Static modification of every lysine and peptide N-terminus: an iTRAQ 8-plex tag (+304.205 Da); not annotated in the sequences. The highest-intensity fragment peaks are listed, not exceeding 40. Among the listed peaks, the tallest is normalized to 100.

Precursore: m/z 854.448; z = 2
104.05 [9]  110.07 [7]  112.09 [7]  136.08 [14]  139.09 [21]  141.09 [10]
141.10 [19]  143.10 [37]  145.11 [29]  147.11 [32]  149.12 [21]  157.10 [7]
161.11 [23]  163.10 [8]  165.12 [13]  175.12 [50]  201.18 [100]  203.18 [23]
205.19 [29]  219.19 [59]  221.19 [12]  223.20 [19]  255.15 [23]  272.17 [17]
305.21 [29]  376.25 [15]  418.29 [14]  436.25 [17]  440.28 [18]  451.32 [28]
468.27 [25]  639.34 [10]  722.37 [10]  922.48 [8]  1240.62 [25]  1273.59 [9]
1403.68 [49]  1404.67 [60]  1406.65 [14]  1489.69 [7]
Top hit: YGNFSLATMFPR, 0.99
Formula: C72[13C]7H118N19[15N]O20S
Calculated mass: 1706.8757 Da
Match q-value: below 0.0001
Interpreted peaks: [(104.05, "imm M"), (112.09, "imm R-NH3"), (136.08, "imm Y"), (175.12, "y1"), (255.15, "y2-NH3"), (272.17, "y2"), (440.28, "a1"), (468.27, "b1"), (639.34, "b3"), (722.37, "y6"), (922.48, "y8"), (1240.62, "y11")]

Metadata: Taxonomy: Acanthochromis polyacanthus. Sample conditions: material: whole brain; time: juvenile, 5 weeks old; extract: protein, tryptic peptides, SCX fractionated; mixed channels: control and elevated CO2 (short-term, long-term, inter-generational) for sensitive and tolerant parental phenotypes. The digestion used trypsin. Acquired on Q Exactive HF.